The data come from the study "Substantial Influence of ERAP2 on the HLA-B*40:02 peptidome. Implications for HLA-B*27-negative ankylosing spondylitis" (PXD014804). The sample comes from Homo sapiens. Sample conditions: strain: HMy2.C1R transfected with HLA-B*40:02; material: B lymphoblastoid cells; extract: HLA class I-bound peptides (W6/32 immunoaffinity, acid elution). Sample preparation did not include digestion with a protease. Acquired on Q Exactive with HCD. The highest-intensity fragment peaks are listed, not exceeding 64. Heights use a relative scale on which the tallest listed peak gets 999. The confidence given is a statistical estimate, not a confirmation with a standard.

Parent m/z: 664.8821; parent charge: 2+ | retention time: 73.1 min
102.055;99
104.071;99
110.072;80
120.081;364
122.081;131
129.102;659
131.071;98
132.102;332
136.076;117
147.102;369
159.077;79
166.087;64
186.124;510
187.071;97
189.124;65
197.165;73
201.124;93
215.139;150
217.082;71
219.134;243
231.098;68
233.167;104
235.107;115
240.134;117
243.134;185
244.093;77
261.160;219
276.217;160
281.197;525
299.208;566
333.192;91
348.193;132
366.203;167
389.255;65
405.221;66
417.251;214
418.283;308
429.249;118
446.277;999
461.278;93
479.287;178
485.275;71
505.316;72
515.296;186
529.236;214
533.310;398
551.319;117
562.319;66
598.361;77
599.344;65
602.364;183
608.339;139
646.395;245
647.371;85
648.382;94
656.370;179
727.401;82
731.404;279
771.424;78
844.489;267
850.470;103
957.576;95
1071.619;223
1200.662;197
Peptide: KENLLESVQRL, high
Mods: none; Molecular formula: C57H101N17O19; Monoisotopic mass: 1327.7460 Da; Error: +2.8 ppm; Share of listed intensity explained: 22%; Bond coverage: 7 of 10; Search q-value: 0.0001; Species: Homo sapiens; Order taken from the database: S7-R10
Ions assigned:
102.055;99 = E immonium
104.071;99 = n/a
110.072;80 = n/a
120.081;364 = n/a
122.081;131 = n/a
129.102;659 = n/a
131.071;98 = n/a
132.102;332 = y1
136.076;117 = n/a
147.102;369 = n/a
159.077;79 = n/a
166.087;64 = n/a
186.124;510 = n/a
187.071;97 = n/a
189.124;65 = n/a
197.165;73 = n/a
201.124;93 = n/a
215.139;150 = n/a
217.082;71 = n/a
219.134;243 = n/a
231.098;68 = n/a
233.167;104 = n/a
235.107;115 = n/a
240.134;117 = b2-H2O
243.134;185 = n/a
244.093;77 = n/a
261.160;219 = n/a
276.217;160 = n/a
281.197;525 = n/a
299.208;566 = n/a
333.192;91 = n/a
348.193;132 = n/a
366.203;167 = y6++
389.255;65 = n/a
405.221;66 = n/a
417.251;214 = n/a
418.283;308 = n/a
429.249;118 = n/a
446.277;999 = n/a
461.278;93 = n/a
479.287;178 = y8++
485.275;71 = b4
505.316;72 = n/a
515.296;186 = n/a
529.236;214 = n/a
533.310;398 = n/a
551.319;117 = n/a
562.319;66 = n/a
598.361;77 = b5
599.344;65 = b10++
602.364;183 = y5
608.339;139 = n/a
646.395;245 = n/a
647.371;85 = n/a
648.382;94 = n/a
656.370;179 = precursor-NH3++
727.401;82 = b6
731.404;279 = y6
771.424;78 = n/a
844.489;267 = y7
850.470;103 = n/a
957.576;95 = y8
1071.619;223 = y9
1200.662;197 = y10